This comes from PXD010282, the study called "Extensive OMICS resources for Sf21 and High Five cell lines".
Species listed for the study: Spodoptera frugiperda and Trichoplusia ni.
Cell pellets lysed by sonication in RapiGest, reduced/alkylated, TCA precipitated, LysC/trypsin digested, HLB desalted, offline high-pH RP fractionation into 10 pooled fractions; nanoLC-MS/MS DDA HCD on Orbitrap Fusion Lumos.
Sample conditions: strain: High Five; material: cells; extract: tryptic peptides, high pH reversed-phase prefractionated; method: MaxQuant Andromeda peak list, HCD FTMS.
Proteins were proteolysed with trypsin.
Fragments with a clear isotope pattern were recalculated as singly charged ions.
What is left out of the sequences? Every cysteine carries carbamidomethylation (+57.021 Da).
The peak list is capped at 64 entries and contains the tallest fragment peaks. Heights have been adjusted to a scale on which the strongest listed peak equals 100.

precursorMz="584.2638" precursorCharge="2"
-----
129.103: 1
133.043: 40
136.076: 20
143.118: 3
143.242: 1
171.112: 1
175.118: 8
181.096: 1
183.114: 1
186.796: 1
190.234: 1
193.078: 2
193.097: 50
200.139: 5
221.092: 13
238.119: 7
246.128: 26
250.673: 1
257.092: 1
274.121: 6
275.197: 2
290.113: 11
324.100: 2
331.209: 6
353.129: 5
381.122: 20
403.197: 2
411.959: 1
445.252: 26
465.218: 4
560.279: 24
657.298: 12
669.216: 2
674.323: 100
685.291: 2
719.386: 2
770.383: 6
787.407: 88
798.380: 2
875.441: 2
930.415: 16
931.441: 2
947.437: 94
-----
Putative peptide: GYCLNDNGVR (99%)
Chemical formula: C47H74N16O17S; Theoretical neutral mass: 1166.5139 Da; Error: -0.7 ppm; Cleavages seen: 7 of 9; Protein's organism: Trichoplusia ni; Measured neutral mass: 1166.513 Da; Residues whose order the peaks leave open: G1-Y2, G8-V9
Assigned peaks:
m/z 133.043: C(cam) immonium
m/z 136.076: Y immonium
m/z 175.118: y1
m/z 193.097: a2
m/z 221.092: b2
m/z 246.128: int(CL-CO)
m/z 274.121: int(CL)
m/z 324.100: int(YC)
m/z 331.209: y3
m/z 353.129: a3
m/z 381.122: b3
m/z 445.252: y4
m/z 465.218: y8-H2O++
m/z 560.279: y5
m/z 657.298: y6-NH3
m/z 674.323: y6
m/z 770.383: y7-NH3
m/z 787.407: y7
m/z 930.415: y8-NH3
m/z 947.437: y8